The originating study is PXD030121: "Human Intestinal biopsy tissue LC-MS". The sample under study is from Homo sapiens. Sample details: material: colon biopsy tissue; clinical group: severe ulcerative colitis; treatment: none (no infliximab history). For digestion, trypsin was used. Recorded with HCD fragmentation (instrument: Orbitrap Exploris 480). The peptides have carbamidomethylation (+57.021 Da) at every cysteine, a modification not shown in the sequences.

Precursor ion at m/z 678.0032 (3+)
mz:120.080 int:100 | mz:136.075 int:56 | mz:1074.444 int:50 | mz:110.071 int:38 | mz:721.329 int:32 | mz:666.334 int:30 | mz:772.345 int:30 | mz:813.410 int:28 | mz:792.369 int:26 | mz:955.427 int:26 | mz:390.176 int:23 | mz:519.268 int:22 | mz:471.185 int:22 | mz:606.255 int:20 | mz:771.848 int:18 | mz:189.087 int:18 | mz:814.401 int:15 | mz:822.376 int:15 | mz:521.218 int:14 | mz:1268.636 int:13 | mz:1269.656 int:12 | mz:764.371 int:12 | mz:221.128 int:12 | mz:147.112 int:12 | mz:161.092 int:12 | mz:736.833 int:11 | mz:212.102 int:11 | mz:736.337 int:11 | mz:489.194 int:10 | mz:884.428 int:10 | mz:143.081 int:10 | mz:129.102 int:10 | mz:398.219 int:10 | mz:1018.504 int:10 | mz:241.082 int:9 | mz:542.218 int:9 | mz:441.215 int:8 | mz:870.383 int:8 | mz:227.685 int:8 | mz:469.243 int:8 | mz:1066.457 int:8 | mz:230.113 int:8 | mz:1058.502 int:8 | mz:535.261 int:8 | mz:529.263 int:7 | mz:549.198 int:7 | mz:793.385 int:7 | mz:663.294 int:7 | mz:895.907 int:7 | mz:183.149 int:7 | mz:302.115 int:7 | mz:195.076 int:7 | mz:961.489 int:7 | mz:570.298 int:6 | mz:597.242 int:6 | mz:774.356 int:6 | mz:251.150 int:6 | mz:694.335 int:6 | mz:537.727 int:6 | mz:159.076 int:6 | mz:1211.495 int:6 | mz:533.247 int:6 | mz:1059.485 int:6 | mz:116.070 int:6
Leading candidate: ASAPNSHVPLSSAFFASWR
Estimated confidence: confident, 99%
Formula: C93H134N26O26 | Calculated monoisotopic mass: 2030.9963 Da | Error: -4.2 ppm | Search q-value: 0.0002 | Protein: Eosinophil peroxidase (EPX, P11678) | Protein positions: 490-508 | Order not shown by the fragments: A1-S2, P4-N5, S6-V8, P9-L10, A16-R19
Explained peaks: imm. H 110.071, imm. F 120.080, b2 159.076, b3-18 212.102, b3 230.113, b5 441.215, y4 519.268, int(PNSHV) 535.261, y5 666.334, b8 764.371, y6 813.410, y7 884.428, y9 1058.502, y11 1268.636